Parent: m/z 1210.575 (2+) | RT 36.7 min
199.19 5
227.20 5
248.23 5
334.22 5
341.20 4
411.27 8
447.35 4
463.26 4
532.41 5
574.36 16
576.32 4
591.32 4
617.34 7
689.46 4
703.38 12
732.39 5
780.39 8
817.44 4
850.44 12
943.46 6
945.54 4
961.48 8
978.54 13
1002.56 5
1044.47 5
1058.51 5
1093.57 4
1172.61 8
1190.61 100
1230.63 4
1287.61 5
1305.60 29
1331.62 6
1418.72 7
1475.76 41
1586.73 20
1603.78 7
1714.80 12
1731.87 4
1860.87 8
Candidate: LIEGFEQQGLDPDQFEYYTK, highly likely, 90%
Formula: C111H158N24O37 | Backbone bonds with an ion: 15 of 19
Peak annotations:
199.19,a2
227.20,b2
248.23,y2
411.27,y3
532.41,a5
574.36,y4
689.46,b6
703.38,y5
817.44,b7
850.44,y6
945.54,b8
961.48,y7-NH3
978.54,y7
1002.56,b9
1093.57,y8
1172.61,y9-H2O
1190.61,y9
1230.63,b11
1287.61,y10-H2O
1305.60,y10
1418.72,y11
1475.76,y12
1586.73,y13-NH3
1603.78,y13
1714.80,y14-NH3
1731.87,y14
1860.87,y15

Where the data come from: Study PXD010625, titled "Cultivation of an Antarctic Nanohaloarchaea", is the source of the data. Sample conditions: run type: fraction series; organism: Candidatus Nanohaloarchaeum antarcticus with Halorubrum lacusprofundi (enrichment co-culture); material: cells (whole cell protein extract); extract: SDS-PAGE gel slice, in-gel trypsin digest; fraction: gel slice 52-95 kDa. Proteins were cut into peptides with trypsin. The data come from Orbitrap Fusion Lumos. Fragment m/z values are accurate only to about 0.5.